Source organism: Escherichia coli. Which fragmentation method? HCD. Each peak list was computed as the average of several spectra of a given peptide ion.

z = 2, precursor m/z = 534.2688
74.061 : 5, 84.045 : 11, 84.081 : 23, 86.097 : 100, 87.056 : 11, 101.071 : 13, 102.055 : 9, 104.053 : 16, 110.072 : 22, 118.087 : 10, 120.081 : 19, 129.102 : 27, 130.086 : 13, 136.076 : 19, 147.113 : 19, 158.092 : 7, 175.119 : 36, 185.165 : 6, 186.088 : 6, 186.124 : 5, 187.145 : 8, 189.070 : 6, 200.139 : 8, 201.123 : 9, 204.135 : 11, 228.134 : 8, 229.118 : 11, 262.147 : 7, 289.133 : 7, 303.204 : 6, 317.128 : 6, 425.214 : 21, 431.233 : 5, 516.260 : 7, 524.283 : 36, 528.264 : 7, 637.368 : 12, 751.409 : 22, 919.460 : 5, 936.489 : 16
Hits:
#1 MGQNIVYSR 99%
PTMs: none
Molecular formula: C45H74N14O14S
Calculated monoisotopic mass: 1066.5230 Da
Fragment ions: imm. Q-NH3 84.045; imm. L/I 86.097; imm. N 87.056; imm. Q 101.071; imm. M 104.053; imm. Y 136.076; y1-NH3 158.092; y1 175.119; int. GQ 186.088; b2 189.070; int. NI-CO 200.139; int. NI 228.134; a3 289.133; b3 317.128; y3 425.214; y7-H2O 2+ 431.233; y4 524.283; y5 637.368; y6 751.409; y8-NH3 919.460; y8 936.489